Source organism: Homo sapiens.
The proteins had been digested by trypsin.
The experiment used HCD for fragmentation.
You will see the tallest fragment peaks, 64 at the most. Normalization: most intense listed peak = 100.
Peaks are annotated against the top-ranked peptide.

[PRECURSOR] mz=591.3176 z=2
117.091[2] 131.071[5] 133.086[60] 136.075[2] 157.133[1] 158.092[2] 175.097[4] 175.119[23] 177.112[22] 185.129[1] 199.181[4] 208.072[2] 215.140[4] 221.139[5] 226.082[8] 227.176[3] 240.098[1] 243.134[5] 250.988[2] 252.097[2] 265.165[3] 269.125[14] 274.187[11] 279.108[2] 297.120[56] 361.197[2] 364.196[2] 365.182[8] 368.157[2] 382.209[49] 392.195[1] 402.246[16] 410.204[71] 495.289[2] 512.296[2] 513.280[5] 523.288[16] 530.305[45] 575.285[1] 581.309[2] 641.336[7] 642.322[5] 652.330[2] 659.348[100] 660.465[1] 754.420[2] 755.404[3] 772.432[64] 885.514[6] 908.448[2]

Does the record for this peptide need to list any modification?
Yes, report cyclisation to pyroglutamate on the N-terminus.

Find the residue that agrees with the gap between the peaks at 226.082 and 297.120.
The gap equals 71.038 and corresponds to alanine (A), which has a residue mass of 71.037.

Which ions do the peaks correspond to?
175.119: y1; 274.187: y2; 402.246: y3; 530.305: y4; 659.348: y5; 772.432: y6; 885.514: y7; 226.082: b2; 297.120: b3; 410.204: b4; 523.288: b5; 652.330: b6; 908.448: b8; 158.092: y1-NH3; 512.296: y4-H2O; 513.280: y4-NH3; 641.336: y5-H2O; 642.322: y5-NH3; 754.420: y6-H2O; 755.404: y6-NH3; 208.072: b2-H2O; 279.108: b3-H2O; 392.195: b4-H2O; 269.125: a3; 382.209: a4; 495.289: a5; 157.133: internal-AL-CO; 185.129: internal-AL; 199.181: internal-LL-CO; 215.140: internal-LE-CO; 227.176: internal-LL; 243.134: internal-LE

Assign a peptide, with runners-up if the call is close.
[-17.0265]-QNALLEQQVR
Confidence: secure

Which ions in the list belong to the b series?
b2, b3, b4, b5, b6 and b8.

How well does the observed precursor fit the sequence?
Theory gives m/z 591.3173; the error is then +0.5 ppm.

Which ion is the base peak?
m/z 659.348 is due to y5, that is, the last 5 residues (EQQVR), charge 1+.

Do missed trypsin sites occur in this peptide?
No, none.